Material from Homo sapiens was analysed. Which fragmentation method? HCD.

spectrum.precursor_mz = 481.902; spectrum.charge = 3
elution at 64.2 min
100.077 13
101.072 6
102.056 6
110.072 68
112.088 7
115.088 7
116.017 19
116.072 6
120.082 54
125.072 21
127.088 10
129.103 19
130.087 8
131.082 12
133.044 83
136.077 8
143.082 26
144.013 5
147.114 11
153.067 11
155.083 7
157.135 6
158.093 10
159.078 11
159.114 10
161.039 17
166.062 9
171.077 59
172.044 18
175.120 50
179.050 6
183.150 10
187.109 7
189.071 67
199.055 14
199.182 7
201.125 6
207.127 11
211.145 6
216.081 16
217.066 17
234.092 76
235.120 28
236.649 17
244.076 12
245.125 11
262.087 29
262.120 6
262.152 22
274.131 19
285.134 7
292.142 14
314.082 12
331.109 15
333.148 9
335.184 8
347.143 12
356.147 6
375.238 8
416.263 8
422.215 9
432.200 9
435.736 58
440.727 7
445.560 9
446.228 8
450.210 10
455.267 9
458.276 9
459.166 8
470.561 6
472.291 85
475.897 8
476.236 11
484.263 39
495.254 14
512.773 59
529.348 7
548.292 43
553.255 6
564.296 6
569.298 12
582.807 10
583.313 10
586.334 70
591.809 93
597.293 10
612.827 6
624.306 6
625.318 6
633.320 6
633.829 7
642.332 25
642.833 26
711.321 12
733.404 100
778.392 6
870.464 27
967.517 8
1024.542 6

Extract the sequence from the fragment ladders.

Precursor at m/z 481.902 and 3+, hence neutral mass 1442.684 Da.

Reading the y ions from the C-terminus, with water plus a proton (19.018) as the start:
y1 175.120: +156.102 = R
y2 262.152: +87.032 = S
y3 375.238: +113.086 = L/I
y4 472.291: +97.053 = P
y5 586.334: +114.043 = N
y6 733.404: +147.070 = F
y7 870.464: +137.060 = H
y8 967.517: +97.053 = P
y9 1024.542: +57.025 = G
Mass difference, last y ion to MH+: 419.15 = unidentified residues

Partial sequence: [gap 419.15]GPHFNPLSR. L = Leu or Ile.

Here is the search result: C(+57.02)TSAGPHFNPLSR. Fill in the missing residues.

419.15: C(+57.02)TSA, 419.147 by calculation
Total: 1442.672 Da calculated, 1442.684 Da from the precursor.

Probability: 0.99
Peak labels: 175.12 -> y(1), 262.15 -> y(2), 375.24 -> y(3), 472.29 -> y(4), 236.65 -> y(4)++, 586.33 -> y(5), 733.40 -> y(6), 870.46 -> y(7), 435.74 -> y(7)++, 967.52 -> y(8), 484.26 -> y(8)++, 1024.54 -> y(9), 512.77 -> y(9)++, 548.29 -> y(10)++, 591.81 -> y(11)++, 642.33 -> y(12)++, 262.09 -> b(2), 356.15 -> b(7)++, 158.09 -> y(1)-NH3, 245.13 -> y(2)-NH3, 455.27 -> y(4)-NH3, 582.81 -> y(11)-H2O++, 244.08 -> b(2)-H2O, 331.11 -> b(3)-H2O, 459.17 -> b(5)-H2O, 347.14 -> b(7)-H2O++, 133.04 -> a(1), 234.09 -> a(2), 475.90 -> p-H2O+++, 127.09 -> internal-GP-CO, 131.08 -> internal-SA-CO, 155.08 -> internal-GP, 159.08 -> internal-SA, 183.15 -> internal-PL-CO, 201.13 -> internal-LS, 207.13 -> internal-PH-CO, 211.15 -> internal-PL, 235.12 -> internal-PH, 262.12 -> internal-FN, 285.13 -> internal-HF, 292.14 -> internal-GPH, 110.07 -> imm. H, 112.09 -> imm. R-NH3, 120.08 -> imm. F, 476.24 -> p-H2O+++ iso1, 583.31 -> y(11)-H2O++ iso1, 642.83 -> y(12)++ iso1